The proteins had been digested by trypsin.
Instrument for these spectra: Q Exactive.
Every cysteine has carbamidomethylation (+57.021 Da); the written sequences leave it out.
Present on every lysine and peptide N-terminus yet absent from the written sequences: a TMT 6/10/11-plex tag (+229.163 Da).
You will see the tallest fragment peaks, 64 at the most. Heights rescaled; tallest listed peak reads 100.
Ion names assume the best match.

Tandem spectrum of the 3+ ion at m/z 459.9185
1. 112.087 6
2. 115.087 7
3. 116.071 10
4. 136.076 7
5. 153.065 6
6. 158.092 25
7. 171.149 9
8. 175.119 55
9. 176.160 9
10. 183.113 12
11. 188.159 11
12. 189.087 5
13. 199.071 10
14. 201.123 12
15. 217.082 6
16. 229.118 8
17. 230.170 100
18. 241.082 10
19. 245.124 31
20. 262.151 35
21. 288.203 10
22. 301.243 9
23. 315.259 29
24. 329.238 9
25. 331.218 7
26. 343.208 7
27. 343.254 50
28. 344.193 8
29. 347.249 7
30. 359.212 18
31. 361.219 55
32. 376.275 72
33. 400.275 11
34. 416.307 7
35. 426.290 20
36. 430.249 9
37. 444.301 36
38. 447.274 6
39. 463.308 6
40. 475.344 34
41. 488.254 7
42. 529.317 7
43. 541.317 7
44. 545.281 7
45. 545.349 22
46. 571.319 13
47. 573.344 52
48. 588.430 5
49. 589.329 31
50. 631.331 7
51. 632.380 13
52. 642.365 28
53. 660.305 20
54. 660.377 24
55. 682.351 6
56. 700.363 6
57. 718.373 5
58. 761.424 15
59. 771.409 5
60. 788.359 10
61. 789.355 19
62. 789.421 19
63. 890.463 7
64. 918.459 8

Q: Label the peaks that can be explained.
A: 175.119 = y1 +R, 262.151 = y2 +S, 361.219 = y3 +V, 589.329 = y5 +EV, 718.373 = y6 +E, 343.254 = b1 +I, 444.301 = b2 +T, 573.344 = b3 +E, 660.377 = b4 +S, 789.421 = b5 +E, 918.459 = b6 +E, 158.092 = y1-NH3, 245.124 = y2-NH3, 343.208 = y3-H2O, 344.193 = y3-NH3, 571.319 = y5-H2O, 700.363 = y6-H2O, 426.290 = b2-H2O, 642.365 = b4-H2O, 771.409 = b5-H2O, 315.259 = a1, 416.307 = a2, 545.349 = a3, 632.380 = a4, 761.424 = a5, 890.463 = a6, 189.087 = int ES-CO, 199.071 = int ES-H2O, 201.123 = int EV-CO, 217.082 = int ES, 229.118 = int EV, 112.087 = imm R-NH3, 230.170 = tag ion

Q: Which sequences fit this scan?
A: ITESEEVVSR (confidence 99%)